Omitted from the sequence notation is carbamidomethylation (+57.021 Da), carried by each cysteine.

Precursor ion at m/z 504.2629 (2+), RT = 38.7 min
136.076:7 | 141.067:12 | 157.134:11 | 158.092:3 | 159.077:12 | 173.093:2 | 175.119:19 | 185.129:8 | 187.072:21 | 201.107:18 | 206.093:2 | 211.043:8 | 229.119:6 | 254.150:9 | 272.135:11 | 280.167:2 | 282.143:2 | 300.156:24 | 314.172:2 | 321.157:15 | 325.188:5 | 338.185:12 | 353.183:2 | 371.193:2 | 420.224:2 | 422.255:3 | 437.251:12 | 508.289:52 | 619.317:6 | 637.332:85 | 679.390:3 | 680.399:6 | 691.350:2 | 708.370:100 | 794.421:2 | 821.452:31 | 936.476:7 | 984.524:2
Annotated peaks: y1 at 175.119, y2 at 338.185, y3 at 437.251, y4 at 508.289, y5 at 637.332, y6 at 708.370, y7 at 821.452, y8 at 936.476, b2 at 187.072, b3 at 300.156, b4 at 371.193, y1-NH3 at 158.092, y2-NH3 at 321.157, y3-NH3 at 420.224, y5-H2O at 619.317, b3-H2O at 282.143, b4-H2O at 353.183, a2 at 159.077, internal LA-CO at 157.134, internal LA at 185.129, internal DL at 229.119, internal LAE at 314.172, imm Y at 136.076
Possible peptides:
1. ADLAEAVYR (0.99)
Chemical formula: C44H70N12O15 | Calculated mass: 1006.5084 Da | Mass error: +2.9 ppm | Matched intensity: 84% | Bond coverage: 8 of 8 | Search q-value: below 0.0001 | From protein: Integration host factor subunit alpha (ihfA, Q57DX3) | Precursor neutral mass: 1006.511 Da

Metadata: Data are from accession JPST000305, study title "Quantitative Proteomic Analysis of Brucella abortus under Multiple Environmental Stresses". The sample was taken from Brucella abortus. Digestion: trypsin. Source instrument: Q Exactive.